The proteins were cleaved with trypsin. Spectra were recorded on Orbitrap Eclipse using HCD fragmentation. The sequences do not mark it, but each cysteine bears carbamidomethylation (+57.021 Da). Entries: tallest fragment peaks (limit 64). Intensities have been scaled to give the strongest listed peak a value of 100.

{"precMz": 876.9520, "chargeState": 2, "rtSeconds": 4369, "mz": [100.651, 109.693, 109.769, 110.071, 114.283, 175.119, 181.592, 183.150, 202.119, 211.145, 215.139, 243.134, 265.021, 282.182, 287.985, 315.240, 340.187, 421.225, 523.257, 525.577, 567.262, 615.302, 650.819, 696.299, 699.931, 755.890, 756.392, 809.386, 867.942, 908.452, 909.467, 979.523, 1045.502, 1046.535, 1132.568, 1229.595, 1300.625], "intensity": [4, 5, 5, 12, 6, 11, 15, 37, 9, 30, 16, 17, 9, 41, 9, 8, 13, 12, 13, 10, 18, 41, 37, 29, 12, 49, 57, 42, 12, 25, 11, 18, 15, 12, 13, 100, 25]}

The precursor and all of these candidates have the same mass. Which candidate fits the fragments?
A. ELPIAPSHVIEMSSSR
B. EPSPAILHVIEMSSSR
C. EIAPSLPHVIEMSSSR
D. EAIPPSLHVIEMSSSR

Best fit: A

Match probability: 99%
Fragment assignments: 110.071 (Imm-H) | 175.119 (y1) | 183.150 (LP-CO internal) | 211.145 (LP internal) | 215.139 (a2) | 243.134 (b2) | 282.182 (PIA internal) | 340.187 (b3) | 523.257 (y9^2) | 615.302 (y11^2) | 650.819 (y12^2) | 696.299 (y6) | 755.890 (y14^2) | 756.392 (y14^2 13C) | 809.386 (y7) | 867.942 (prec-H2O^2) | 908.452 (y8) | 1045.502 (y9) | 1229.595 (y11) | 1300.625 (y12)